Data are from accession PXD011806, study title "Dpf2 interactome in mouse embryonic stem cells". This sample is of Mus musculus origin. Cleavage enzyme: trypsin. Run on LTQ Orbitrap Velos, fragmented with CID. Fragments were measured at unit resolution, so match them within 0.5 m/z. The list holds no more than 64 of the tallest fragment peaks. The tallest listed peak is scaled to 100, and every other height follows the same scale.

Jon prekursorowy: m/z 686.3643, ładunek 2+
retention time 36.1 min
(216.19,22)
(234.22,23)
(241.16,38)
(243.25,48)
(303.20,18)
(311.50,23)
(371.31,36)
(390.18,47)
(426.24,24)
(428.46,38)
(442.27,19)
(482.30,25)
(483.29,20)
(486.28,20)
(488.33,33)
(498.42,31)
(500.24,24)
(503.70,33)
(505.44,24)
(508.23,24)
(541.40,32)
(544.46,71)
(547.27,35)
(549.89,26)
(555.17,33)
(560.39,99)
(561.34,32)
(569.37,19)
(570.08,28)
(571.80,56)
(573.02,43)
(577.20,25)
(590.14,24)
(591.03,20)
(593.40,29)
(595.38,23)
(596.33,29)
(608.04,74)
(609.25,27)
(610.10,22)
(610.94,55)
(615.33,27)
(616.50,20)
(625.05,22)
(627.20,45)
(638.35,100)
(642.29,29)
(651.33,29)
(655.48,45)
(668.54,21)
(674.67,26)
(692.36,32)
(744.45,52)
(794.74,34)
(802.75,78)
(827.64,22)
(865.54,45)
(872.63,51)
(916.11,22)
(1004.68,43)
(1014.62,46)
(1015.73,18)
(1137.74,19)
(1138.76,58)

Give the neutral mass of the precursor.
The neutral mass is 1370.714 Da, from (m/z − 1.00728) × 2.

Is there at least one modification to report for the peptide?
No modification to report.

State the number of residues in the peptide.
Its length is 12 residues.

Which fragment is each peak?
ion	m/z
y2-H2O	216.19
y2	234.22
b2-NH3	241.16
b3	371.31
y3	390.18
b4-H2O	482.30
y4-NH3	486.28
b4	500.24
y5	560.39
y5 13C	561.34
b10++	570.08
y7	744.45
y8	872.63
b10	1138.76

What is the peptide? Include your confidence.
QELEQALGIRNT, firm

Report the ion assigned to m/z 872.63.
m/z 872.63 corresponds to y8, i.e. the last 8 residues (QALGIRNT), charge 1+.